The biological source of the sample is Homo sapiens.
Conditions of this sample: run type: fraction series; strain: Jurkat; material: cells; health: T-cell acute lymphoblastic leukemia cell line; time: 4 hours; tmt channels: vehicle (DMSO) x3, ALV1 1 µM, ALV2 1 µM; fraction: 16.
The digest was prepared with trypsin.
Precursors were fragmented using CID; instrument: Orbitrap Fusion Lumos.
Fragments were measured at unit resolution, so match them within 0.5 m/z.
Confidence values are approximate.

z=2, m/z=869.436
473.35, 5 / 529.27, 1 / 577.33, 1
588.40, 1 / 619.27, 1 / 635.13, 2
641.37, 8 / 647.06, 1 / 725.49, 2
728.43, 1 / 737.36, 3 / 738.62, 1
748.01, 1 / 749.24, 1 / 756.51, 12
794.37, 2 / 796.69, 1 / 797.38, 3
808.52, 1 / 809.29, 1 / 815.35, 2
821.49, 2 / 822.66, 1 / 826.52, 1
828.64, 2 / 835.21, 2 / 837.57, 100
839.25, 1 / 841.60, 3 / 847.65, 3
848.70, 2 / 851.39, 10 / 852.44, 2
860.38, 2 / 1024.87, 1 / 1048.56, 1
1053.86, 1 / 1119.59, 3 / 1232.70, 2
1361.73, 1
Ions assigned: {"y12": 1119.59}
First choice: [+229.1629]-M[+15.9949]ELAGSNTTASSPAR - 0.90
Mods: a TMT 6/10/11-plex tag on the N-terminus and oxidation on M1; Formula: C67[13C]4H121N20[15N]O27S; Share of listed intensity explained: 1%; Backbone bonds with an ion: 1 of 14; Taxon: Homo sapiens; Order taken from the database: M1-L3, A4-R15